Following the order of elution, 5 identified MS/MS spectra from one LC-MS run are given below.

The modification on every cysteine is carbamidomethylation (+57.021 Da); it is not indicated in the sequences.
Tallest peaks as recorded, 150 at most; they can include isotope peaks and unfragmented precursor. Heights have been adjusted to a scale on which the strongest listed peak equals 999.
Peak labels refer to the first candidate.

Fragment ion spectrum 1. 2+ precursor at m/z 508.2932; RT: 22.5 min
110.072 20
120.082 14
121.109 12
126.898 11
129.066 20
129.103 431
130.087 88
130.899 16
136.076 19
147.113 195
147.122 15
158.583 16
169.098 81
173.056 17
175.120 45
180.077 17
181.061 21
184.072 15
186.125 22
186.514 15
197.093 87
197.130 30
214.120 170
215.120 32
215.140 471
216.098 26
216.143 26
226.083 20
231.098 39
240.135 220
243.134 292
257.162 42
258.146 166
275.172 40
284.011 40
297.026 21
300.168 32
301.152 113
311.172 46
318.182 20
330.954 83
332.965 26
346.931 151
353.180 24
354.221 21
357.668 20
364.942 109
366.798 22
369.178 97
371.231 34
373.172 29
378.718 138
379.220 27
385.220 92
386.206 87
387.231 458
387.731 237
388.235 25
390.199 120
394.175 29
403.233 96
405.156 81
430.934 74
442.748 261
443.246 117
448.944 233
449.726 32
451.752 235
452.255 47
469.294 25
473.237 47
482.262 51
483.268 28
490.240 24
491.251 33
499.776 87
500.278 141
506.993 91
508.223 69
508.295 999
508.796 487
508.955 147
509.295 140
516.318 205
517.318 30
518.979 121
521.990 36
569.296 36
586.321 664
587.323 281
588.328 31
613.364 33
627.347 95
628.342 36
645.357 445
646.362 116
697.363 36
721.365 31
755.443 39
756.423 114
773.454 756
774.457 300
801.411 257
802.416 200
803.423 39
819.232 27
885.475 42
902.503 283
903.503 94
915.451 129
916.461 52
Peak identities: 147.113 (y1); 275.172 (y2); 403.233 (y3); 516.318 (y4); 645.357 (y5); 773.454 (y6); 387.231 (y6++); 902.503 (y7); 451.752 (y7++); 243.134 (b2); 371.231 (b3); 500.278 (b4); 613.364 (b5); 129.103 (y1-H2O); 130.087 (y1-NH3); 257.162 (y2-H2O); 258.146 (y2-NH3); 385.220 (y3-H2O); 386.206 (y3-NH3); 627.347 (y5-H2O); 628.342 (y5-NH3); 755.443 (y6-H2O); 756.423 (y6-NH3); 378.718 (y6-NH3++); 885.475 (y7-NH3); 442.748 (y7-H2O++); 482.262 (b4-H2O); 215.140 (a2); 499.776 (parent-NH3++); 508.295 (parent++); 216.143 (a2 iso1); 379.220 (y6-NH3++ iso1); 387.731 (y6++ iso1); 388.235 (y6++ iso2); 443.246 (y7-H2O++ iso1); 452.255 (y7++ iso1); 483.268 (b4-H2O iso1); 508.796 (parent++ iso1); 509.295 (parent++ iso2); 517.318 (y4 iso1); 646.362 (y5 iso1); 774.457 (y6 iso1); 903.503 (y7 iso1)
Top hit: IEKEIQQK
Chance of being right: 99%
PTMs: none
Calculated mass: 1014.5710 Da
Error: +0.9 ppm

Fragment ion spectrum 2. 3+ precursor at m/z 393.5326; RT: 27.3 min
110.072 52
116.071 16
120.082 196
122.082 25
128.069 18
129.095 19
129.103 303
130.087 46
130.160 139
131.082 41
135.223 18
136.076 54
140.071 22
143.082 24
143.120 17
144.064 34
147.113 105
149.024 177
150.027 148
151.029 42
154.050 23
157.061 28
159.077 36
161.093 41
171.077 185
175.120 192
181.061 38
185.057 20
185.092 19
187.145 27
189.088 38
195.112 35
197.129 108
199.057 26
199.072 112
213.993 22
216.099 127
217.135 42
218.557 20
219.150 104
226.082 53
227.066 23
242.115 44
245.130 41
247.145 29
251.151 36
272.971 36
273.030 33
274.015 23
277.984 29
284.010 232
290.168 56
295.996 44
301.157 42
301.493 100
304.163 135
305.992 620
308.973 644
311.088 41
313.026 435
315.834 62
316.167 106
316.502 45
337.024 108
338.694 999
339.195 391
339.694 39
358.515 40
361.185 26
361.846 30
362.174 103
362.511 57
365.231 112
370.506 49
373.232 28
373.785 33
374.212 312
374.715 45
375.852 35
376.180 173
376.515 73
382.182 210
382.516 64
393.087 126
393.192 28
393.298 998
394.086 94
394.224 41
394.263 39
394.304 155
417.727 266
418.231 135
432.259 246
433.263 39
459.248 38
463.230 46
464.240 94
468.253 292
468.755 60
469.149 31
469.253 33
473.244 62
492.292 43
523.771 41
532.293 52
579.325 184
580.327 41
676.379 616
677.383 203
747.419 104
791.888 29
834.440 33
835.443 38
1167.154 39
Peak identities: 175.120 (y1); 304.163 (y2); 432.259 (y3); 579.325 (y4); 290.168 (y4++); 676.379 (y5); 338.694 (y5++); 747.419 (y6); 374.212 (y6++); 834.440 (y7); 417.727 (y7++); 468.253 (y8++); 459.248 (y8-H2O++); 523.771 (y9-H2O++); 226.082 (b2-H2O); 227.066 (b2-NH3); 216.099 (a2); 316.167 (APF internal); 120.082 (imm. F); 339.195 (y5++ iso1); 339.694 (y5++ iso2); 374.715 (y6++ iso1); 418.231 (y7++ iso1); 433.263 (y3 iso1); 468.755 (y8++ iso1); 469.253 (y8++ iso2); 580.327 (y4 iso1); 677.383 (y5 iso1)
Top hit: NETSAPFKER
Chance of being right: 99%
PTMs: none
Calculated mass: 1177.5728 Da
Error: +2.7 ppm

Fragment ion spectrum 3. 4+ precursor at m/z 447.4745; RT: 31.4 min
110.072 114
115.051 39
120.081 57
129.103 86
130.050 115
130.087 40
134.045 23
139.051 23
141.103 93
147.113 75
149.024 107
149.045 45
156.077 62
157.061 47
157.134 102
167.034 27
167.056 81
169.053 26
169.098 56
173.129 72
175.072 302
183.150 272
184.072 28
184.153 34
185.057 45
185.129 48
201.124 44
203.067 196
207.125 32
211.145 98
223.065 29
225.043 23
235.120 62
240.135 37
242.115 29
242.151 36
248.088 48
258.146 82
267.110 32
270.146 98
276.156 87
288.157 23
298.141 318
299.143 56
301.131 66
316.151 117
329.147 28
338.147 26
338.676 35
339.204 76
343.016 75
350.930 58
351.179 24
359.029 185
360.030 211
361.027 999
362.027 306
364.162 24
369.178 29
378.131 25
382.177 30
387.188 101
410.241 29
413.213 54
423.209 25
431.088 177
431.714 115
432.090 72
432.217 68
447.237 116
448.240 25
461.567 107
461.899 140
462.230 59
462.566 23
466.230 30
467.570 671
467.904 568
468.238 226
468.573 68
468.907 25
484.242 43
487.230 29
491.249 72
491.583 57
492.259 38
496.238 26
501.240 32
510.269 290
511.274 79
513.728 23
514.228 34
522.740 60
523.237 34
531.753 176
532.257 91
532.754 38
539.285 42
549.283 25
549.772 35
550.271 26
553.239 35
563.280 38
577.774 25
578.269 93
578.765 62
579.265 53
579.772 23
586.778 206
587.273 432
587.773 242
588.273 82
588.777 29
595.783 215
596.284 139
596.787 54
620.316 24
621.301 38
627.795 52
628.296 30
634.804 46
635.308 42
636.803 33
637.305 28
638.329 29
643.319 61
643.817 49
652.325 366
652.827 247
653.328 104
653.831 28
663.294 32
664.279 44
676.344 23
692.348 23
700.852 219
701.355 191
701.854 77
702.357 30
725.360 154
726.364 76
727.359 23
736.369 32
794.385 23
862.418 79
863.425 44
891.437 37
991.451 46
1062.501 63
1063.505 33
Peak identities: 147.113 (y1); 276.156 (y2); 413.213 (y3); 510.269 (y4); 638.329 (y5); 725.360 (y6); 862.418 (y7); 431.714 (y7++); 496.238 (y8++); 1062.501 (y9); 531.753 (y9++); 595.783 (y10++); 652.325 (y11++); 700.852 (y12++); 467.570 (y12+++); 736.369 (y13++); 491.249 (y13+++); 203.067 (b2); 316.151 (b3); 387.188 (b4); 484.242 (b5); 129.103 (y1-H2O); 130.087 (y1-NH3); 258.146 (y2-H2O); 492.259 (y4-H2O); 620.316 (y5-H2O); 621.301 (y5-NH3); 487.230 (y8-H2O++); 586.778 (y10-H2O++); 587.273 (y10-NH3++); 643.319 (y11-H2O++); 185.057 (b2-H2O); 298.141 (b3-H2O); 369.178 (b4-H2O); 466.230 (b5-H2O); 175.072 (a2); 288.157 (a3); 141.103 (AP-CO internal); 157.134 (LA-CO internal); 169.098 (AP internal); 173.129 (SL-CO internal); 183.150 (PL-CO internal); 185.129 (LA internal); 201.124 (SL internal); 207.125 (PH-CO internal); 211.145 (PL internal); 235.120 (PH internal); 242.151 (LQ internal); 267.110 (EH internal); 329.147 (QAE internal); 338.147 (AEH internal); 339.204 (PLQ internal); 364.162 (PHE internal); 410.241 (APLQ internal); 539.285 (PLQAE internal); 676.344 (PLQAEH internal); 110.072 (imm. H); 184.153 (PL-CO internal iso1); 299.143 (b3-H2O iso1); 432.217 (y7++ iso1); 467.904 (y12+++ iso1); 468.238 (y12+++ iso2); 468.573 (y12+++ iso3); 491.583 (y13+++ iso1); 511.274 (y4 iso1); 532.257 (y9++ iso1); 532.754 (y9++ iso2); 587.773 (y10-NH3++ iso1); 588.273 (y10-NH3++ iso2); 588.777 (y10-NH3++ iso3); 596.284 (y10++ iso1); 596.787 (y10++ iso2); 643.817 (y11-H2O++ iso1); 652.827 (y11++ iso1); 653.328 (y11++ iso2); 653.831 (y11++ iso3); 701.355 (y12++ iso1); 701.854 (y12++ iso2); 702.357 (y12++ iso3); 726.364 (y6 iso1); 863.425 (y7 iso1); 1063.505 (y9 iso1)
Top hit: DSLAPLQAEHSQPHEK
Chance of being right: 99%
PTMs: none
Calculated mass: 1785.8646 Da
Error: +2.4 ppm

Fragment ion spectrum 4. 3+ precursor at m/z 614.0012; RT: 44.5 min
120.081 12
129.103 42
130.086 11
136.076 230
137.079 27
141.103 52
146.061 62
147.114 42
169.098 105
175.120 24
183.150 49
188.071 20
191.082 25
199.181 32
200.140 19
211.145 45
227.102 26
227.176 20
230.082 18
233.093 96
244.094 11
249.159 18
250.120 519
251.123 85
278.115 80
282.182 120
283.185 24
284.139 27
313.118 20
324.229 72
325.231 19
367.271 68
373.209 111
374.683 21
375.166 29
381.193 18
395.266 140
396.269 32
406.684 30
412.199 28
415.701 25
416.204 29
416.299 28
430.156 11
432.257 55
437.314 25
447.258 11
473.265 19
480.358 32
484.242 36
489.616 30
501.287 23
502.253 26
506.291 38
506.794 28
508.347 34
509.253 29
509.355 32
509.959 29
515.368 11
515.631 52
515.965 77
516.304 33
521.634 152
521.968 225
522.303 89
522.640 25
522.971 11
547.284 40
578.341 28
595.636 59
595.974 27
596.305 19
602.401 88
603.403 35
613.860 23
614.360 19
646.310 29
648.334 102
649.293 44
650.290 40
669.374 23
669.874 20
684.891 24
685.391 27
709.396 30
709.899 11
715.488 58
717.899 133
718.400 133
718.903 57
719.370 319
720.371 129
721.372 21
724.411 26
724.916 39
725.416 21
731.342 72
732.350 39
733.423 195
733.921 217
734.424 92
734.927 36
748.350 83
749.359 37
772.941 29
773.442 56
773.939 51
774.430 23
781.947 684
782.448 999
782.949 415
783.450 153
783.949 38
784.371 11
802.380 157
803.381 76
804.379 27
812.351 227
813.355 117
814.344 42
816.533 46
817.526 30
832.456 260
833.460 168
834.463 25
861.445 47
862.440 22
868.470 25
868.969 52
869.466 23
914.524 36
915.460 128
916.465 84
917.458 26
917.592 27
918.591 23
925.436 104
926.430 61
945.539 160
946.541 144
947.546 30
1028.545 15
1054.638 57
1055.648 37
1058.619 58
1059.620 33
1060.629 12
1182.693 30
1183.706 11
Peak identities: 147.114 (y1); 416.299 (y3); 515.368 (y4); 602.401 (y5); 715.488 (y6); 816.533 (y7); 917.592 (y8); 1054.638 (y9); 1182.693 (y10); 684.891 (y11++); 733.423 (y12++); 781.947 (y13++); 521.634 (y13+++); 278.115 (b2); 375.166 (b3); 129.103 (y1-H2O); 130.086 (y1-NH3); 200.140 (y3-NH3++); 724.411 (y12-H2O++); 724.916 (y12-NH3++); 772.941 (y13-H2O++); 773.442 (y13-NH3++); 250.120 (a2); 381.193 (PPW internal); 412.199 (PWQ internal); 509.253 (PPWQ internal); 646.310 (PPWQH internal); 136.076 (imm. Y); 137.079 (imm. Y iso1); 251.123 (a2 iso1); 521.968 (y13+++ iso1); 522.303 (y13+++ iso2); 522.640 (y13+++ iso3); 603.403 (y5 iso1); 685.391 (y11++ iso1); 725.416 (y12-NH3++ iso1); 733.921 (y12++ iso1); 734.424 (y12++ iso2); 734.927 (y12++ iso3); 773.939 (y13-NH3++ iso1); 782.448 (y13++ iso1); 782.949 (y13++ iso2); 783.450 (y13++ iso3); 918.591 (y8 iso1); 1055.648 (y9 iso1); 1183.706 (y10 iso1)
Top hit: NYPPWQHTTLSVLRK
Chance of being right: 99%
PTMs: none
Calculated mass: 1838.9792 Da
Error: +1.4 ppm
Looks chimeric with: KMIDAGDALIYM[Oxidation]EPEK [z=3] - 373.209 (y3); 502.253 (y4); 649.293 (y5); 731.342 (b7); 802.380 (b8); 812.351 (y6); 915.460 (b9); 925.436 (y7); 1028.545 (b10)

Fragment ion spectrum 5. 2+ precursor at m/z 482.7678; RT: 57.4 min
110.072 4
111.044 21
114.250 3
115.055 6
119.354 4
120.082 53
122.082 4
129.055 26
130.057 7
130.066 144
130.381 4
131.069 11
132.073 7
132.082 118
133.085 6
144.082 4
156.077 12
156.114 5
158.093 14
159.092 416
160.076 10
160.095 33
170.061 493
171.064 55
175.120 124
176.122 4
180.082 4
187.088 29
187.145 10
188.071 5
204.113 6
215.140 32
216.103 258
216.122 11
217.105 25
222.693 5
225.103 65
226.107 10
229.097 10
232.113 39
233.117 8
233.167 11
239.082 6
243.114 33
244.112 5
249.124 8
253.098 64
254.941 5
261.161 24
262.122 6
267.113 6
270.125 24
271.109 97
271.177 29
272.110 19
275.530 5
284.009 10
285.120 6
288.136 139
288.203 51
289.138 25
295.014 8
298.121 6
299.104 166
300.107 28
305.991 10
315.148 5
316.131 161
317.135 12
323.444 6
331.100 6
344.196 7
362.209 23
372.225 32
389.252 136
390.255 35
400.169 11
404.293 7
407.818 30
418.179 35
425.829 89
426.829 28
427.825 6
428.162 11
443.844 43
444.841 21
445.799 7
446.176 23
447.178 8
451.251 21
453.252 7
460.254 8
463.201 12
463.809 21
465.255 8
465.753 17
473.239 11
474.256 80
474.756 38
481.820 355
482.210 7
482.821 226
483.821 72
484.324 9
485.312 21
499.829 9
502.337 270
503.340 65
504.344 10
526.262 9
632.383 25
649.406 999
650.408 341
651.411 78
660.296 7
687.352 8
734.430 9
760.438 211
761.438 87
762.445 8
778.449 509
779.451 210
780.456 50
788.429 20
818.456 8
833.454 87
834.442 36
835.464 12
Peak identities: 175.120 (y1); 288.203 (y2); 389.252 (y3); 502.337 (y4); 649.406 (y5); 778.449 (y6); 316.131 (b2); 463.201 (b3); 158.093 (y1-NH3); 271.177 (y2-NH3); 372.225 (y3-NH3); 484.324 (y4-H2O); 485.312 (y4-NH3); 632.383 (y5-NH3); 760.438 (y6-H2O); 298.121 (b2-H2O); 299.104 (b2-NH3); 446.176 (b3-NH3); 288.136 (a2); 474.256 (parent-NH3++); 187.145 (LT-CO internal); 215.140 (LT internal); 233.167 (FL-CO internal); 261.161 (FL internal); 344.196 (FLT-H2O internal); 362.209 (FLT internal); 120.082 (imm. F); 159.092 (imm. W); 160.095 (imm. W iso1); 176.122 (y1 iso1); 289.138 (a2 iso1); 300.107 (b2-NH3 iso1); 317.135 (b2 iso1); 390.255 (y3 iso1); 447.178 (b3-NH3 iso1); 474.756 (parent-NH3++ iso1); 503.340 (y4 iso1); 504.344 (y4 iso2); 650.408 (y5 iso1); 651.411 (y5 iso2); 761.438 (y6-H2O iso1); 762.445 (y6-H2O iso2); 779.451 (y6 iso1); 780.456 (y6 iso2)
Top hit: WQ[Deamidated]FLTLR
Chance of being right: 99%
PTMs: deamidation on Q2
Calculated mass: 963.5178 Da
Error: +3.4 ppm

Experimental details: The sample was prepared from Homo sapiens. The proteins had been digested by trypsin. Peptides were fragmented with HCD.